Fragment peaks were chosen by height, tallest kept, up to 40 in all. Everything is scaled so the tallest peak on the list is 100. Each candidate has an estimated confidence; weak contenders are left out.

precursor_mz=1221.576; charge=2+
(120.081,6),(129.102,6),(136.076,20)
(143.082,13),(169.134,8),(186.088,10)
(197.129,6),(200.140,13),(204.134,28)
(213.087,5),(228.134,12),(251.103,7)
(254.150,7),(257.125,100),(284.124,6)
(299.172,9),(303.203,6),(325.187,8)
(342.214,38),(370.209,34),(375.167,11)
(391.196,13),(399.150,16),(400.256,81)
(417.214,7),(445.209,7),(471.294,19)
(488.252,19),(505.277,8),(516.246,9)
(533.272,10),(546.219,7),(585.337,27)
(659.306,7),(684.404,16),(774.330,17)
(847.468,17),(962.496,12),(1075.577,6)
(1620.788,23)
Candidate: AANLYSSDPDADFLDYVNAPVGK (prob. 0.99)
Modifications: none
Chemical formula: C109H160N26O38
Theoretical neutral mass: 2441.1387 Da
Bond coverage: 14 of 22
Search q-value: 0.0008
Assignments: y2 204.134, y3 303.203, y4 400.256, y5 471.294, y6 585.337, y7 684.404, y8 847.468, y9 962.496, y10 1075.577, y15 1620.788, b2 143.082, b3 257.125, b4 370.209, b5 533.272, y1-H2O 129.102, b5-NH3 516.246, a4 342.214, a5 505.277, internal PV-CO 169.134, internal AN 186.088, internal PV 197.129, internal NL-CO 200.140, internal DP 213.087, internal NL 228.134, internal YS 251.103, internal PVG 254.150, internal PDA 284.124, internal ANL 299.172, internal APVG 325.187, internal NLY 391.196, internal DPDA 399.150, internal PDADF 546.219, internal PDADFL 659.306, imm. F 120.081, imm. Y 136.076

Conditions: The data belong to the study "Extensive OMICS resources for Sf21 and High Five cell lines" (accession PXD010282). Organisms in this study: Spodoptera frugiperda and Trichoplusia ni. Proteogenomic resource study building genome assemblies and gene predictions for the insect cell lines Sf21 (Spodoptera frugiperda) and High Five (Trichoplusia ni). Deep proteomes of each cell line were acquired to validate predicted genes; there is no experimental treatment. Enzymatic digestion was performed using trypsin. Note that fragments of known charge are reported as if singly charged.